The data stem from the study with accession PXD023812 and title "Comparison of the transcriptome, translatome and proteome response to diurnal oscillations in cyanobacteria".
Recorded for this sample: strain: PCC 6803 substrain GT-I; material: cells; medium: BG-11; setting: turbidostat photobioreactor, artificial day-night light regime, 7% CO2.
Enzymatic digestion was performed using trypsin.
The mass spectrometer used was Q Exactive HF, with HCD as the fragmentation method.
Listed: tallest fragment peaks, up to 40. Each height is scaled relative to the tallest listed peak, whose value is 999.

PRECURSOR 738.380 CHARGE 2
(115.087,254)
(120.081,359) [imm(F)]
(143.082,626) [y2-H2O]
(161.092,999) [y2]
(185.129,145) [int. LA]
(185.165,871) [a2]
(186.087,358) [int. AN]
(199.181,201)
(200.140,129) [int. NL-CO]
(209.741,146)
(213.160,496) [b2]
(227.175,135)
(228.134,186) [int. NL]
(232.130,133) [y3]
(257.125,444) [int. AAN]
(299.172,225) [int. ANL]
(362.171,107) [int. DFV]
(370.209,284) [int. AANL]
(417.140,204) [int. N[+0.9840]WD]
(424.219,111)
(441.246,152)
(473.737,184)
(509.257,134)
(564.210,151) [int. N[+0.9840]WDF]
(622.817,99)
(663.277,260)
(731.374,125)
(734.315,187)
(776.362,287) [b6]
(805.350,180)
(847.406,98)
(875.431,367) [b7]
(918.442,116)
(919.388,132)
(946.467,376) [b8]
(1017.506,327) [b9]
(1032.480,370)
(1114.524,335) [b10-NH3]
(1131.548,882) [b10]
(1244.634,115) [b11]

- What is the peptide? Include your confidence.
  LVN[+0.9840]WDFVAANLAAA (probable, 95%)

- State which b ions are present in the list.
  b2, b6, b7, b8, b9, b10 and b11.

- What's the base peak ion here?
  m/z 161.092: y2, the last 2 residues (AA), charge 1+.